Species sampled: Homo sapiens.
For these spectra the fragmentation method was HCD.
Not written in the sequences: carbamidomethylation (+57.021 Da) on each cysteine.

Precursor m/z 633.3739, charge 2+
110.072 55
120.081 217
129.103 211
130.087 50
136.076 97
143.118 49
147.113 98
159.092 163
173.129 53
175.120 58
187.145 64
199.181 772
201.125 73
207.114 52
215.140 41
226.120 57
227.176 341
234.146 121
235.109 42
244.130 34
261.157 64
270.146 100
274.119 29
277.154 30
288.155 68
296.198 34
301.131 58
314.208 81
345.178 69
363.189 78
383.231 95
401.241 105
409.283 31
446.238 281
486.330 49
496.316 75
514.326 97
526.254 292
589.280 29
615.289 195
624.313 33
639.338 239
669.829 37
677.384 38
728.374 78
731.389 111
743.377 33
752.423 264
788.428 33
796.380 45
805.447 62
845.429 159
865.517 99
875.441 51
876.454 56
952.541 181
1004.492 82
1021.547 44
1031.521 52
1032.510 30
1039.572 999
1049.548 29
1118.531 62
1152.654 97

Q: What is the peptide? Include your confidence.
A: LLSSLLLYESK
Posterior probability: 0.99

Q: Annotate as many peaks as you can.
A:
- 147.113: y1
- 234.146: y2
- 363.189: y3
- 526.254: y4
- 639.338: y5
- 752.423: y6
- 952.541: y8
- 1039.572: y9
- 1152.654: y10
- 227.176: b2
- 314.208: b3
- 401.241: b4
- 514.326: b5
- 129.103: y1-H2O
- 130.087: y1-NH3
- 345.178: y3-H2O
- 296.198: b3-H2O
- 383.231: b4-H2O
- 496.316: b5-H2O
- 199.181: a2
- 486.330: a5
- 173.129: int. LS-CO
- 201.125: int. LS
- 270.146: int. LSS-H2O
- 277.154: int. LY
- 288.155: int. LSS
- 136.076: Y immonium

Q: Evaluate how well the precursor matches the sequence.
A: Expected m/z 633.3712; deviation +4.3 ppm.